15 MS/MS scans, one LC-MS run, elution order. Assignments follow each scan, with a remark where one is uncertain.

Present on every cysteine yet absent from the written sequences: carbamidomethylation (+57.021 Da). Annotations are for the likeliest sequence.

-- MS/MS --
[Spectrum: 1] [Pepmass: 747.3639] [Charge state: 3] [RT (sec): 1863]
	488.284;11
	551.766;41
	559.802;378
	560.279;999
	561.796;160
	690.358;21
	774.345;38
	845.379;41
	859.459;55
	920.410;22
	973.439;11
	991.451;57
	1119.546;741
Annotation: none
Leading candidate: unknown
Measured neutral mass: 2239.070 Da

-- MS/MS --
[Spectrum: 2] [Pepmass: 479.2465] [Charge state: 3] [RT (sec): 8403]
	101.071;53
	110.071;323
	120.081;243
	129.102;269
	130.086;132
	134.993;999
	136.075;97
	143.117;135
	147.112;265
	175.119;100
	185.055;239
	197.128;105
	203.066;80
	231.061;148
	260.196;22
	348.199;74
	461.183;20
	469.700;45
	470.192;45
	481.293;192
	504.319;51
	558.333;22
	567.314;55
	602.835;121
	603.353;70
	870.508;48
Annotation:
  129.102 y1-H2O
  147.112 y1
  120.081 Imm-F
  481.293 y8^2+
  231.061 b2
  130.086 y1-NH3
  602.835 y11^2+
  203.066 a2
  567.314 y10^2+
Leading candidate: DDAGDIRGFVLEK with an M+1 precursor
Estimated probability: 0.90
Modifications: none
Calculated monoisotopic mass: 1433.7151 Da
Share of listed intensity explained: 38%
Measured neutral mass: 1434.718 Da (M+1 peak)

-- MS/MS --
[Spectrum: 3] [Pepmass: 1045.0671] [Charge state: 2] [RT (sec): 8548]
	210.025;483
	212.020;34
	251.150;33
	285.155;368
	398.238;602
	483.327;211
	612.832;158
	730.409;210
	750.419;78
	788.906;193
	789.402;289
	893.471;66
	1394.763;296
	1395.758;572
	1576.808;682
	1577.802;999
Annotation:
  1577.802 y15 isotope
  1576.808 y15
  398.238 b4
  285.155 internal ING
  789.402 y15^2+ isotope
  730.409 y7
  788.906 y15^2+
  893.471 y8
Leading candidate: LINGIPAGEMVVYPAKGETK with an M+2 precursor
Estimated probability: 0.60
Measured neutral mass: 2088.120 Da (M+2 peak)

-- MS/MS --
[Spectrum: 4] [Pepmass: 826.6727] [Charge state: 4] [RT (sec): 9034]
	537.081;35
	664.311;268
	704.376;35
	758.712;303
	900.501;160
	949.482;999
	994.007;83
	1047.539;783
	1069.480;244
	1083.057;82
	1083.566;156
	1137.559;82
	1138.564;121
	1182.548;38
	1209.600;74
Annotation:
  949.482 y18^2+
  1047.539 y20^2+
  900.501 y8
  1083.566 y21^2+ isotope
  1138.564 b10
  1083.057 y21^2+
  1209.600 b11
  704.376 y6
Leading candidate: GQKPVAWDQQAPVPAACQGKGDLPVLQQMGK with an M+1 precursor
Estimated probability: 0.60
Measured neutral mass: 3302.662 Da (M+1 peak)

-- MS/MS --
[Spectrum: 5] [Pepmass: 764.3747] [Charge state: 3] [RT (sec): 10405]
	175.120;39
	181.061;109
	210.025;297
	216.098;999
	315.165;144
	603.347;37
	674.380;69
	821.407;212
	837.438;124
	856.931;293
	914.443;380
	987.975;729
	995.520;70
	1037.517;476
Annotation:
  216.098 b2
  987.975 y18^2+
  1037.517 y19^2+
  914.443 y17^2+
  856.931 y16^2+
  821.407 y15^2+
  315.165 b3
  175.120 y1
Leading candidate: SQVFDASAFLATCSGRPGVYR with an M+2 precursor
Estimated probability: 0.90
Modifications: only the fixed ones
Calculated monoisotopic mass: 2288.1008 Da
Share of listed intensity explained: 82%
Measured neutral mass: 2290.102 Da (M+2 peak)

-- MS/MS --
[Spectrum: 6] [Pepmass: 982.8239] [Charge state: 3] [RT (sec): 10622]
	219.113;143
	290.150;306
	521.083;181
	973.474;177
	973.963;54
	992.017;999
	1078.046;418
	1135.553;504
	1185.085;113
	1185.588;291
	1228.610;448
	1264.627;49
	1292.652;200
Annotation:
  992.017 y18^2+
  1135.553 y21^2+
  1228.610 y23^2+
  1078.046 y20^2+
  290.150 b3
  1185.588 y22^2+ isotope
  1292.652 y25^2+
  219.113 b2
  1185.085 y22^2+
  1264.627 b26^2+
Leading candidate: AFAAGASVDGDPAGVVLTCDALDRPTLER with an M+2 precursor
Estimated probability: 0.90
Modifications: only the fixed ones
Calculated monoisotopic mass: 2943.4396 Da
Share of listed intensity explained: 89%
Measured neutral mass: 2945.450 Da (M+2 peak)

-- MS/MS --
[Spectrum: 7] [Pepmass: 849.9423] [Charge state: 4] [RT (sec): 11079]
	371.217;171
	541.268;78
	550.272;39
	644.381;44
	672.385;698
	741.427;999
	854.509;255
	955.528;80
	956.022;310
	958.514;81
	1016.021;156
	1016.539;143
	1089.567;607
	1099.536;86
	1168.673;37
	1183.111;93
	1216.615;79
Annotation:
  741.427 y7
  672.385 b6
  1089.567 y20^2+
  854.509 y8
  371.217 y7^2+
  1016.021 y19^2+
  1099.536 b10-H2O
  958.514 y18^2+
  1216.615 b11
  644.381 y6
  550.272 b10-H2O^2+
  1168.673 y11
Leading candidate: VRVVSMPCTSVFDAQDAAYKQSVLPVEVAAR with an M+3 precursor
Estimated probability: 0.45
Lower-ranked matches: VRVVSMPCTSVFDAQDAAYKQSVLPLEVGAR with an M+3 precursor (0.45)
Measured neutral mass: 3395.740 Da (M+3 peak)

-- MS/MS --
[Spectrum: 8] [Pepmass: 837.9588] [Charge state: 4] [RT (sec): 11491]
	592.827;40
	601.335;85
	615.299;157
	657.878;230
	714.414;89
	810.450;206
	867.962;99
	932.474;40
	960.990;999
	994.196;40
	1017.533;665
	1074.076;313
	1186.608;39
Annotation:
  960.990 y18^2+
  1017.533 y19^2+
  1074.076 y20^2+
  657.878 b12^2+
  810.450 y15^2+
  867.962 y16^2+
  714.414 b13^2+
  601.335 b11^2+
  932.474 y17^2+
  592.827 b11-NH3^2+
Leading candidate: ALLAHLKDNPQLLGEDSALMTTASTQALLRR with an M+1 precursor
Estimated probability: 0.60
Measured neutral mass: 3347.806 Da (M+1 peak)

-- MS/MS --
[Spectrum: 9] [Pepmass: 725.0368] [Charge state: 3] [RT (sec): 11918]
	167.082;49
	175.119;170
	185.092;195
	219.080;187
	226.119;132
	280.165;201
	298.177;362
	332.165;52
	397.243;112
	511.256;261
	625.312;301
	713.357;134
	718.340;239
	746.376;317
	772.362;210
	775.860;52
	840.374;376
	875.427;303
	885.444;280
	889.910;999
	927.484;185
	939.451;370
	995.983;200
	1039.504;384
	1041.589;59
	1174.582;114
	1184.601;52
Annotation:
  746.376 y7
  875.427 y8
  625.312 b6-H2O
  885.444 b8
  772.362 b7
  175.119 y1
  1174.582 y11
  1184.601 b11
Leading candidate: HIAGYTELLGEIEGQGLSER with an M+1 precursor
Estimated probability: 0.65
Lower-ranked matches: HIAGYTELLGELEGQGLSER with an M+1 precursor (0.25)
Measured neutral mass: 2172.089 Da (M+1 peak)

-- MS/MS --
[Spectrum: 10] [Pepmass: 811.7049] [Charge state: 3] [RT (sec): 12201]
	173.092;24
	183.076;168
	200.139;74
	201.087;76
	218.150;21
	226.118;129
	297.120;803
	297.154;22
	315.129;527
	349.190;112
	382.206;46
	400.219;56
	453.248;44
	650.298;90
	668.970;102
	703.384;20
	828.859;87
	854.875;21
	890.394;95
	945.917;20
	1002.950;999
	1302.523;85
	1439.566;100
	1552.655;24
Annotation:
  1002.950 y17^2+
  297.120 b3-H2O
  315.129 b3
  183.076 b2-H2O
  226.118 internal PQ
  349.190 y3
  1439.566 y11
  890.394 y15^2+
  650.298 y5
  1302.523 y10
  201.087 b2
  200.139 y2-H2O
  453.248 internal NLPQ
  1552.655 y12
  173.092 a2
  297.154 internal PQA
  854.875 y14^2+
  218.150 y2
  945.917 y16-NH3^2+
Leading candidate: EANLPQAGVLHCFTEDWDMAK with an M+1 precursor
Estimated probability: 0.95
Modifications: only the fixed ones
Calculated monoisotopic mass: 2431.0937 Da
Share of listed intensity explained: 92%
Measured neutral mass: 2432.093 Da (M+1 peak)

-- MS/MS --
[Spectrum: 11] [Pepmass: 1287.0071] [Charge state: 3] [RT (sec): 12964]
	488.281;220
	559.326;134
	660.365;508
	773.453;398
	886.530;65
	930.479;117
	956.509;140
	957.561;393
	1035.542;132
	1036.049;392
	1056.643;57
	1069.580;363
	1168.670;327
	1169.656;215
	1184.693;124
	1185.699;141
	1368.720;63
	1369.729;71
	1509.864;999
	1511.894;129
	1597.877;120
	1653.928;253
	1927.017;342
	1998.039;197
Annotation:
  1509.864 y14
  660.365 y6
  773.453 y7
  957.561 y9
  1069.580 b10
  1927.017 y19
  1168.670 b11
  1653.928 y16
  488.281 y4
  1998.039 y20
  1185.699 y11 isotope
  956.509 b9
  559.326 y5
  1184.693 y11
  1369.729 b13 isotope
  886.530 y8
  1368.720 b13
  1056.643 y10
Leading candidate: ALSVEEKAQIVAEYQQAAGDTGSPEVQVALLTANINK with an M+3 precursor
Estimated probability: 0.85
Modifications: none
Calculated monoisotopic mass: 3854.9902 Da
Share of listed intensity explained: 81%
Measured neutral mass: 3857.999 Da (M+3 peak)

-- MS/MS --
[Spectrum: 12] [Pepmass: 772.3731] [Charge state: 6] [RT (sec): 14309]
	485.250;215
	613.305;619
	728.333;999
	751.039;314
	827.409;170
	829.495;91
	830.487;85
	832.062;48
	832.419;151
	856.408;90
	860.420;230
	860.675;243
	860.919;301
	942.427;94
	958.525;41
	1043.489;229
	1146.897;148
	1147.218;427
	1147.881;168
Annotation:
  728.333 y6
  613.305 y5
  751.039 b19^3+
  1043.489 y9
  485.250 y3
  827.409 y7
  1146.897 b29^3+
  942.427 y8
Leading candidate: KLATQALYQWHMAQHSLNEIEAQFRVDNDFTDVDGAYFR with an M+1 precursor
Estimated probability: 0.50
Measured neutral mass: 4628.195 Da (M+1 peak)

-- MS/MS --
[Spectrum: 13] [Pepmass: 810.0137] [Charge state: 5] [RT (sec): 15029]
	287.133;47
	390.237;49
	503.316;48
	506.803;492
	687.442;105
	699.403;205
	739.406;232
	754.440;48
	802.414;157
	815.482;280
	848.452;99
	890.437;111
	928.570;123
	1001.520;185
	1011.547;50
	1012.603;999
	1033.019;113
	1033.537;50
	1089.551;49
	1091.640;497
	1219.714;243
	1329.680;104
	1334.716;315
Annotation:
  1012.603 y10
  506.803 y10^2+
  687.442 y7
  390.237 y4
  503.316 y5
Leading candidate: LSADEMQGACFTISSLGHIGGTGFTPIVNAPEVAILGVSK with an M+1 precursor
Estimated probability: 0.50
Lower-ranked matches: LSADEMQGACFTISSLGHIGGTGFTPIVN[Deamidated]APEVAILGVSK (0.10)
Measured neutral mass: 4045.032 Da (M+1 peak)

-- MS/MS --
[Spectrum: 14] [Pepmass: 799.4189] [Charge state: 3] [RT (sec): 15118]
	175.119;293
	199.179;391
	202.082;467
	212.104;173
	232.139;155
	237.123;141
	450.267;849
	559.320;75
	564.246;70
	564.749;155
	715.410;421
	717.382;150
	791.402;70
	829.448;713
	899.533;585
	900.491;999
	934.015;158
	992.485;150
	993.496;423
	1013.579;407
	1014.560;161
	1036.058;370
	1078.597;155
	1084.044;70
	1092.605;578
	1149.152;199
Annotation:
  900.491 y9
  829.448 y8
  715.410 y7
  1013.579 y10
  175.119 y1
  232.139 y2
  237.123 a2
  559.320 y5
Leading candidate: TYQGYAGDSLAAALLANGVDIVGR with an M+1 precursor
Estimated probability: 0.90
Modifications: none
Calculated monoisotopic mass: 2394.2179 Da
Share of listed intensity explained: 38%
Measured neutral mass: 2395.235 Da (M+1 peak)

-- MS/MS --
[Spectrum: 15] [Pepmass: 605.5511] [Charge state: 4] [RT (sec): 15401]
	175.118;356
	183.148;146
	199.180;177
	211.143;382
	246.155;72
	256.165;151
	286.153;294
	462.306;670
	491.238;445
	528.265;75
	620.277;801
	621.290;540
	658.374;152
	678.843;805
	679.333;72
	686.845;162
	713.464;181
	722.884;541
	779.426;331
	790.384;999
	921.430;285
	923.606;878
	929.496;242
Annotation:
  790.384 y7
  620.277 y5
  491.238 y4
  175.118 y1
  779.426 b7-NH3
  921.430 y8
  246.155 y2
Leading candidate: QKPITDLLEMAEQMGIENMAR with an M+1 precursor
Estimated probability: 0.90
Modifications: none
Calculated monoisotopic mass: 2417.1753 Da
Share of listed intensity explained: 38%
Measured neutral mass: 2418.175 Da (M+1 peak)

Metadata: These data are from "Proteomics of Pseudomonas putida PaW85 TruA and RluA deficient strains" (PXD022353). The sample derives from Pseudomonas putida KT2440. The study asks how loss of the tRNA pseudouridine synthases TruA or RluA changes the proteome of Pseudomonas putida, in relation to an elevated mutation frequency. Wild-type, truA deletion and rluA deletion strains were grown in three independent cultures each to mid-log phase and compared by label-free whole-cell proteomics. Conditions of this sample: strain: PaW85 (KT2440 isogenic); material: whole cells; genotype: wild type; medium: M9 glucose + casamino acids; time: mid-log phase. Peptides were produced with trypsin as the protease. Run on LTQ Orbitrap XL.